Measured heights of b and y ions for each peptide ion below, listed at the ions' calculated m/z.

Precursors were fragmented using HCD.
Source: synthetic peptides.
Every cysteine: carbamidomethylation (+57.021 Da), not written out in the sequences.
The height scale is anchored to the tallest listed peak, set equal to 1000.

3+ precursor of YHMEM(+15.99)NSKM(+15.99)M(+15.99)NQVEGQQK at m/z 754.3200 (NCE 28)
(147.113,87) = y1
(275.171,84) = y2
(301.130,1000) = b2
(432.170,94) = b3
(460.251,237) = y4
(589.294,274) = y5
(688.362,135) = y6
(787.299,70) = b12++
(816.421,52) = y7
(850.874,51) = y14++
(915.395,89) = y15++
(980.915,833) = y16++

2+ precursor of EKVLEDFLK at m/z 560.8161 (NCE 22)
(147.113,357) = y1
(258.145,358) = b2
(260.197,91) = y2
(357.213,696) = b3
(407.265,263) = y3
(432.247,27) = y7++
(470.297,111) = b4
(496.295,544) = y8++
(522.292,271) = y4
(599.340,56) = b5
(651.335,340) = y5
(714.367,92) = b6
(764.419,672) = y6
(861.435,25) = b7
(863.487,1000) = y7
(974.519,94) = b8

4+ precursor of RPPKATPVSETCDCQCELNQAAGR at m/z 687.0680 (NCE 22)
(175.119,47) = y1
(232.140,551) = y2
(303.178,445) = y3
(308.662,95) = y6++
(326.200,70) = b6++
(365.204,120) = y7++
(374.215,529) = y4
(424.261,233) = b8++
(467.777,46) = b9++
(480.570,122) = b13+++
(502.273,363) = y5
(509.740,135) = y9++
(532.298,144) = b10++
(533.913,188) = b14+++
(576.599,265) = b15+++
(582.822,227) = b11++
(616.316,1000) = y6
(629.943,328) = b16+++
(653.785,50) = y11++
(662.838,333) = b12++
(672.957,216) = b17+++
(710.652,272) = b18+++
(720.351,596) = b13++
(729.400,572) = y7
(748.666,107) = b19+++
(791.352,304) = b20+++
(800.366,454) = b14++
(815.031,314) = b21+++
(838.711,102) = b22+++
(858.443,377) = y8
(864.396,630) = b15++
(944.411,205) = b16++
(1008.932,457) = b17++
(1018.473,350) = y9
(1065.474,204) = b18++

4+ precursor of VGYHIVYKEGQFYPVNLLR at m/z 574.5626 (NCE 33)
(157.097,27) = b2
(175.119,149) = y1
(201.147,6) = y3++
(258.169,5) = y4++
(285.655,5) = b5++
(288.203,122) = y2
(320.160,9) = b3
(335.190,7) = b6++
(356.229,290) = y6++
(401.287,142) = y3
(416.721,5) = b7++
(425.556,8) = b11+++
(437.761,20) = y7++
(457.219,162) = b4
(474.579,16) = b12+++
(480.769,6) = b8++
(515.330,920) = y4
(545.290,26) = b9++
(570.303,234) = b5
(573.801,14) = b10++
(575.324,93) = y9++
(614.398,206) = y5
(637.830,109) = b11++
(659.363,13) = y16+++
(668.356,7) = y11++
(669.372,238) = b6
(711.451,1000) = y6
(732.404,9) = y12++
(732.725,7) = y18+++
(792.896,96) = b13++
(832.435,168) = b7
(841.422,10) = b14++
(874.515,23) = y7
(890.956,7) = b15++
(960.530,26) = b8
(1089.573,12) = b9

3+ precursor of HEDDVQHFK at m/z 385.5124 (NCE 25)
(147.113,303) = y1
(267.109,147) = b2
(294.181,261) = y2
(329.687,194) = y5++
(382.136,95) = b3
(431.178,96) = b7++
(431.240,315) = y3
(497.163,1000) = b4
(559.299,260) = y4
(596.231,269) = b5
(724.290,117) = b6

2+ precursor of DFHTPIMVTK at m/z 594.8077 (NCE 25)
(147.113,218) = y1
(248.160,277) = y2
(263.103,48) = b2
(347.229,53) = y3
(395.231,36) = y7++
(400.162,401) = b3
(463.760,1000) = y8++
(478.269,73) = y4
(501.209,423) = b4
(521.755,68) = b9++
(537.294,335) = y9++
(688.406,638) = y6
(711.346,38) = b6
(789.454,578) = y7
(842.387,56) = b7
(926.513,98) = y8
(941.455,112) = b8
(1042.503,31) = b9

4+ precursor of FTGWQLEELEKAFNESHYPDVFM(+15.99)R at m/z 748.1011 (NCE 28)
(175.119,32) = y1
(249.123,542) = b2
(306.145,31) = b3
(390.689,66) = y6++
(469.223,18) = y3
(472.221,36) = y7++
(492.224,64) = b4
(540.750,54) = y8++
(568.291,67) = y4
(584.266,99) = y9++
(620.283,33) = b5
(629.289,17) = y15+++
(648.788,9) = y10++
(666.984,20) = y16+++
(681.340,20) = b11++
(682.990,39) = b17+++
(683.318,59) = y5
(705.809,29) = y11++
(709.998,49) = y17+++
(733.367,24) = b6
(737.344,55) = b18+++
(753.013,122) = y18+++
(769.695,30) = b19+++
(779.343,65) = y12++
(780.371,501) = y6
(790.707,269) = y19+++
(814.862,72) = y13++
(833.393,340) = y20+++
(847.415,24) = b14++
(862.409,20) = b7
(878.909,68) = y14++
(890.083,26) = b22+++
(895.420,145) = y21+++
(911.936,14) = b15++
(914.427,1000) = y22+++
(943.431,179) = y15++
(943.434,179) = y7
(948.110,247) = y23+++
(991.452,14) = b8
(999.973,44) = y16++
(1023.981,17) = b17++
(1064.494,56) = y17++
(1129.015,58) = y18++
(1154.039,22) = b19++
(1185.557,51) = y19++

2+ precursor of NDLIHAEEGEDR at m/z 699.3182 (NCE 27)
(175.119,168) = y1
(230.077,331) = b2
(290.146,195) = y2
(343.161,1000) = b3
(419.188,12) = y3
(456.245,198) = b4
(471.699,797) = y8++
(476.210,143) = y4
(528.241,237) = y9++
(584.783,330) = y10++
(593.304,252) = b5
(605.253,123) = y5
(642.297,87) = y11++
(664.341,144) = b6
(734.295,265) = y6
(793.384,55) = b7
(805.332,623) = y7
(922.427,50) = b8
(942.391,971) = y8
(979.448,11) = b9
(1055.475,229) = y9
(1108.491,54) = b10
(1168.559,21) = y10
(1223.517,44) = b11
(1283.586,2) = y11

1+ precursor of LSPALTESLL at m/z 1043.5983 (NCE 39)
(132.102,36) = y1
(201.123,503) = b2
(245.186,98) = y2
(298.176,221) = b3
(332.218,29) = y3
(369.213,1000) = b4
(482.297,151) = b5
(562.308,24) = y5
(583.345,57) = b6
(712.388,52) = b7
(799.420,19) = b8

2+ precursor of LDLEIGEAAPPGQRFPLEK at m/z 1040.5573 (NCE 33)
(147.113,34) = y1
(229.118,174) = b2
(276.155,34) = y2
(342.202,195) = b3
(389.239,12) = y3
(471.245,395) = b4
(486.292,89) = y4
(536.301,44) = y9++
(584.329,45) = b5
(584.827,173) = y10++
(633.361,19) = y5
(641.350,29) = b6
(748.896,18) = y14++
(770.393,38) = b7
(789.462,30) = y6
(805.438,42) = y15++
(841.430,52) = b8
(912.467,26) = b9
(926.502,21) = y17++
(974.542,33) = y8
(1071.595,136) = y9
(1168.647,1000) = y10
(1239.684,207) = y11
(1310.722,176) = y12
(1439.764,61) = y13
(1496.786,281) = y14
(1609.870,50) = y15

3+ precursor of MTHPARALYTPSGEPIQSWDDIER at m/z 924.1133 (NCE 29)
(175.119,251) = y1
(370.154,242) = b3
(532.273,413) = y4
(629.807,525) = y10++
(756.867,256) = b14++
(814.881,458) = y14++
(833.379,335) = y6
(920.411,940) = y7
(1041.530,528) = b9
(1048.469,718) = y8
(1142.578,432) = b10
(1161.553,367) = y9
(1201.093,674) = y21++
(1258.606,1000) = y10
(1512.726,550) = b14
(1628.755,279) = y14

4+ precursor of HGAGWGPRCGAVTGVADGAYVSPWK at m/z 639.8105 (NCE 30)
(147.113,184) = y1
(195.088,55) = b2
(266.125,35) = b3
(430.245,273) = y3
(517.277,320) = y4
(554.249,455) = b11++
(593.278,49) = b19+++
(603.783,354) = b12++
(616.345,218) = y5
(654.307,167) = b13++
(664.332,44) = y19+++
(682.817,1000) = b14++
(725.372,59) = y14++
(732.352,327) = b15++
(745.365,62) = y21+++
(767.870,154) = b16++
(779.409,328) = y6
(789.402,130) = y16++
(853.894,153) = b18++
(889.413,191) = b19++
(907.467,208) = y8
(1022.494,153) = y9
(1093.531,148) = y10

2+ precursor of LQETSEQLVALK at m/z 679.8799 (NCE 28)
(147.113,131) = y1
(242.150,1000) = b2
(260.197,92) = y2
(331.234,306) = y3
(371.193,221) = b3
(430.302,122) = y4
(472.240,53) = b4
(494.787,21) = y9++
(543.386,66) = y5
(559.272,29) = b5
(623.338,119) = y11++
(688.315,34) = b6
(800.488,96) = y7
(816.373,20) = b7
(887.520,247) = y8
(929.457,29) = b8
(988.567,398) = y9
(1028.526,22) = b9
(1117.610,940) = y10
(1245.668,22) = y11

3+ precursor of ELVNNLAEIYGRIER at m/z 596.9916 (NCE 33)
(175.119,110) = y1
(243.134,173) = b2
(304.162,9) = y2
(315.688,10) = y5++
(397.219,41) = y6++
(417.246,15) = y3
(453.761,102) = y7++
(518.283,139) = y8++
(553.801,499) = y9++
(610.343,307) = y10++
(630.368,9) = y5
(667.365,386) = y11++
(724.386,1000) = y12++
(773.920,681) = y13++
(793.432,17) = y6
(807.928,3) = b14++
(830.462,32) = y14++
(906.516,11) = y7
(1035.558,4) = y8
(1106.595,14) = y9
(1159.599,3) = b10
(1372.722,11) = b12